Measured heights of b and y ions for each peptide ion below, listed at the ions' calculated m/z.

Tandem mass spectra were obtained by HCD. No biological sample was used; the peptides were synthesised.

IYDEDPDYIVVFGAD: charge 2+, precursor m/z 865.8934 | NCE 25
409.17 : 100 y4
1223.55 : 67 b10
1124.48 : 57 b9
1011.39 : 48 b8
262.10 : 33 y3
508.24 : 33 y5
1322.62 : 33 b11
205.08 : 29 y2
134.04 : 24 y1
607.31 : 24 y6
848.33 : 19 b7
277.15 : 14 b2
636.25 : 14 b5
720.39 : 10 y7

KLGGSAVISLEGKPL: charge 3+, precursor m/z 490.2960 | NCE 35
613.37 : 100 b7
229.15 : 69 y2
514.30 : 44 b6
543.31 : 34 y5
414.27 : 24 y4
743.43 : 22 y7
726.45 : 21 b8
656.40 : 12 y6
813.48 : 11 b9
328.70 : 5 y6^2
443.26 : 5 b5
132.10 : 4 y1
357.25 : 4 y3
407.25 : 3 b9^2
856.51 : 3 y8
242.19 : 2 b2
926.57 : 2 b10
307.19 : 1 b7^2

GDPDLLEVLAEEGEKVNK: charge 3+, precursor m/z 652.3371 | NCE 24
891.98 : 100 y16^2
729.40 : 44 y13^2
672.85 : 28 y12^2
785.94 : 22 y14^2
843.45 : 22 y15^2
173.06 : 17 b2
498.22 : 11 b5
608.33 : 11 y11^2

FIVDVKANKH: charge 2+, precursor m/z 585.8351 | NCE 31
156.08 : 100 y1
261.16 : 53 b2
910.51 : 53 y8
455.76 : 37 y8^2
811.44 : 30 y7
597.35 : 17 y5
696.42 : 16 y6
475.26 : 15 b4
1015.59 : 14 b9
512.30 : 11 y9^2
469.25 : 10 y4
348.71 : 9 y6^2
574.32 : 8 b5
773.46 : 8 b7
398.21 : 6 y3
406.22 : 6 y7^2
887.50 : 6 b8
360.23 : 5 b3
284.17 : 4 y2

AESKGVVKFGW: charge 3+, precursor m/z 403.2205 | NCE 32
537.28 : 100 y4
205.10 : 57 y1
636.35 : 53 y5
792.44 : 53 y7
262.12 : 52 y2
201.09 : 30 b2
409.19 : 25 y3
460.77 : 20 y8^2
504.29 : 15 y9^2
572.30 : 11 b6
735.42 : 9 y6
473.24 : 7 b5
568.81 : 7 y10^2
920.54 : 5 y8
288.12 : 3 b3
671.37 : 3 b7